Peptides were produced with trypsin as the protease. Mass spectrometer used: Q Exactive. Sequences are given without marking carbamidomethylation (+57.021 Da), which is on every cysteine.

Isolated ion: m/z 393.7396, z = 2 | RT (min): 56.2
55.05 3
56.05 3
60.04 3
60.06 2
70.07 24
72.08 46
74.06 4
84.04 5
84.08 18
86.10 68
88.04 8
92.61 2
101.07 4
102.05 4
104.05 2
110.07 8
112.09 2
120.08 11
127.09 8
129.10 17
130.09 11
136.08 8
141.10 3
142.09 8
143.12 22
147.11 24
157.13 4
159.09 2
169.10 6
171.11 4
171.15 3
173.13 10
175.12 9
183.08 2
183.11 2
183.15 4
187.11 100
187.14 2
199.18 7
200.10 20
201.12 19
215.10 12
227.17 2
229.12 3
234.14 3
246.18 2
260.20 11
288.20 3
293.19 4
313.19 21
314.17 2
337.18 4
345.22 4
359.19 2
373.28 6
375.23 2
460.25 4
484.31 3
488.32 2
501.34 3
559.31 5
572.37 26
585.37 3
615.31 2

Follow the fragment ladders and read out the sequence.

Neutral precursor mass: 785.465 Da, from m/z 393.7396 at charge 2+.

y fragments, read from the C-terminus, starting with one water and one proton (19.018):
y1 147.11: +128.09 = K
y2 260.20: +113.09 = L/I
y3 373.28: +113.08 = L/I
y4 501.34: +128.06 = Q
y5 572.37: +71.03 = A
Difference between MH+ and the last y ion: 214.10 = possibly D + V (order not shown)

The steps fix [214.10 Da]AQLLK, where a mass stands for residues that they leave open. L = Leu or Ile.

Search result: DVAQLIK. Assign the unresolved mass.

- DV: calculated 214.095, observed 214.10
Peptide mass: 785.465 Da (calculated).

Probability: 90%
Other contenders: DVAQILK, probability 5%
Peak labels (best match): 72.08 is imm V, 84.04 is imm Q-17, 84.08 is imm K-17, 86.10 is imm L/I, 88.04 is a1, 101.07 is imm Q, 129.10 is y1-18, 130.09 is y1-17, 143.12 is int VA-28, 147.11 is y1, 171.11 is int VA, 187.11 is a2, 199.18 is int LI-28, 200.10 is int AQ, 215.10 is b2, 227.17 is int LI, 260.20 is y2, 313.19 is int AQL, 373.28 is y3, 484.31 is y4-17, 501.34 is y4, 572.37 is y5